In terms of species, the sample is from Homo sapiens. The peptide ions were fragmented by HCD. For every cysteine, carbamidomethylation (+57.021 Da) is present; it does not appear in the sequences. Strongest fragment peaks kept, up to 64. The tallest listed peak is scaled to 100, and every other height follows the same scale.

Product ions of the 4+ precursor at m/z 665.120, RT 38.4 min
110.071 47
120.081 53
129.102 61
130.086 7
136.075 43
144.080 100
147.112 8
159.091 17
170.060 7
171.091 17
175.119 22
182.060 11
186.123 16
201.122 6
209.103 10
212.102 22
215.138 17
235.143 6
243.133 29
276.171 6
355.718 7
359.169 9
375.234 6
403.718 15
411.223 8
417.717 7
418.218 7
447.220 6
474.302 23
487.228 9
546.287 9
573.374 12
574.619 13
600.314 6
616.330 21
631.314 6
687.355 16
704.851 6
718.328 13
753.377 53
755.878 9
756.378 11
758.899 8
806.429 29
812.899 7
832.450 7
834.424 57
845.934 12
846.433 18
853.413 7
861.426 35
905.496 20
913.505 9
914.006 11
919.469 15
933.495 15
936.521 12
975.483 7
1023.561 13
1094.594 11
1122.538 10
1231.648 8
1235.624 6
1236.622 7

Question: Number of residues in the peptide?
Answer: It has 23 residues.

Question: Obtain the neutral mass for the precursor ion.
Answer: A neutral mass of 2656.451 Da follows from (m/z − 1.00728) × 4.

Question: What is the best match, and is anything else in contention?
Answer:
1) IEVTFKNPLVWVHASPEHVVVTR 99%

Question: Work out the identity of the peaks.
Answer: immonium F at 120.081, immonium H at 110.071, b(2) at 243.133, y(4) at 474.302, y(1) at 175.119, y(11)^2 at 616.330, immonium W at 159.091, a(2) at 215.138, y(9) at 1023.561, y(8) at 936.521, y(5) at 573.374, y(16)^2 13C at 914.006, y(10) at 1094.594, y(16)^2 at 913.505, y(13)^2 at 758.899, y(11) at 1231.648, y(11)^3 at 411.223, b(7) at 832.450, y(6)^2 at 355.718, y(3) at 375.234, y(2) at 276.171

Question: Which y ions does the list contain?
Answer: y1, y2, y3, y4, y5, y6, y8, y9, y10, y11, y13 and y16.